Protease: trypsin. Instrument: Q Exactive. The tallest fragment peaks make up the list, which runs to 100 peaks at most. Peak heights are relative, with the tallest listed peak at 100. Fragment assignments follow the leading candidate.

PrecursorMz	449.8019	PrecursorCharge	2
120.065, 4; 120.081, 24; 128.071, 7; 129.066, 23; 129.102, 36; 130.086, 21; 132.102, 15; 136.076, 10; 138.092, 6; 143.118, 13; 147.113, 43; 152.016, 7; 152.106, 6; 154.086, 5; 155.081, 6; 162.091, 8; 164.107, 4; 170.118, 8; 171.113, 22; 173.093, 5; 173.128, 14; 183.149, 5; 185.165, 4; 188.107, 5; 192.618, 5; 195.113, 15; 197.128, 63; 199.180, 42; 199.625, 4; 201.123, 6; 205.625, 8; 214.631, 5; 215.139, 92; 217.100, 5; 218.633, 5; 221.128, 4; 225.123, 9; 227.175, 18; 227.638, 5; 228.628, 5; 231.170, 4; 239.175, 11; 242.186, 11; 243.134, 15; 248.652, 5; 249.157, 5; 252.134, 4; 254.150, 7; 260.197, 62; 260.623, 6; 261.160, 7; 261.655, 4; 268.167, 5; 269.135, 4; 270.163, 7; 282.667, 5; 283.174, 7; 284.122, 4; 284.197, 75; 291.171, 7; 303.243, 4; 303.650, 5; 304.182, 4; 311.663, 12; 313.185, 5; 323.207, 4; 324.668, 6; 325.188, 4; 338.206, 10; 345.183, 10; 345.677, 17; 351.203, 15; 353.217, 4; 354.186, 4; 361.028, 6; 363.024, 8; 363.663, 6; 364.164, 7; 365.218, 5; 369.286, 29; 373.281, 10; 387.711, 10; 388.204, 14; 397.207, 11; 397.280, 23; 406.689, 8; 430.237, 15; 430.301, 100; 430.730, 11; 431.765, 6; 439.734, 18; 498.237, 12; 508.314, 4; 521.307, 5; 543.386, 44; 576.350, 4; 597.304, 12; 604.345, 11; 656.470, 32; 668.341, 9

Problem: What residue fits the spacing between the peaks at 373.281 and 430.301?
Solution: A residue mass of 57.021, that of glycine (G), matches the observed gap of 57.020.

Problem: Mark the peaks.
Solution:
m/z 147.113: y1 +K
m/z 260.197: y2 +L
m/z 373.281: y3 +L
m/z 430.301: y4 +G
m/z 543.386: y5 +I
m/z 656.470: y6 +L
m/z 243.134: b2 +EI
m/z 129.102: y1-18
m/z 130.086: y1-17
m/z 242.186: y2-18
m/z 225.123: b2-18
m/z 338.206: b3-18
m/z 508.314: b5-18
m/z 215.139: a2
m/z 284.197: int. LIG
m/z 397.280: int. ILIG

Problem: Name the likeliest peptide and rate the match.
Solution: {"EILIGLLK": "99%"}